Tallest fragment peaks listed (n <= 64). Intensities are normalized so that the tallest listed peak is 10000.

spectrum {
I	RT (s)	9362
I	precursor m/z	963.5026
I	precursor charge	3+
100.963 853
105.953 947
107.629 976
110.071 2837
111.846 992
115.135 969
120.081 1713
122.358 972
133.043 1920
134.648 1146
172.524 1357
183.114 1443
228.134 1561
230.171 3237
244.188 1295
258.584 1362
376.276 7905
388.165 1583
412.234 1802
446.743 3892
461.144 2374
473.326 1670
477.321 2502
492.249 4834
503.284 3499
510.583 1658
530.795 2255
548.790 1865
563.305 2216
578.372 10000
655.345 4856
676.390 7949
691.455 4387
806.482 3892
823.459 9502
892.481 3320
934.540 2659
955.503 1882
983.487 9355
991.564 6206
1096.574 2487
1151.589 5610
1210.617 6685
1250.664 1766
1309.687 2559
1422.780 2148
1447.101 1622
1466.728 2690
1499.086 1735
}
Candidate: [TMT6plex]-MTTLFC[Carbamidomethyl]INVLSEVC[Carbamidomethyl]GQDITTK[TMT6plex] (very high, 99%)
Modifications: a TMT 6/10/11-plex tag on the N-terminus, carbamidomethylation on C6, carbamidomethylation on C14 and a TMT 6/10/11-plex tag on K21 | Intensity explained: 67% | Backbone bonds with an ion: 17 of 20 | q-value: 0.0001 | Source protein: Protein phosphatase 2 scaffold subunit Aalpha (PPP2R1A, A0ABI8AHM3) | Protein's organism: Felis catus | Residues whose order the peaks leave open: M1-T3, S11-E12
Annotated peaks:
ion	m/z
y_1	376.276
y_2	477.321
y_3	578.372
y_4	691.455
y_5	806.482
y_6	934.540
y_7	991.564
y_8	1151.589
y_9	1250.664
y_11	1466.728
b_3	563.305
b_4	676.390
b_5	823.459
b_6	983.487
b_7	1096.574
b_8	1210.617
b_9	1309.687
b_10	1422.780
internal IN	228.134
internal C[Carbamidomethyl]IN	388.165
internal C[Carbamidomethyl]GQD	461.144
imm(F)	120.081
imm(C(cam))	133.043
tag ion	230.171

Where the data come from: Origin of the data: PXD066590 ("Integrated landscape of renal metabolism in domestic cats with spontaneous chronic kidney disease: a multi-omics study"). The sample was prepared from Felis catus. Sample conditions: material: kidney medulla. Proteins were digested with trypsin. These spectra were measured on Orbitrap Fusion Lumos.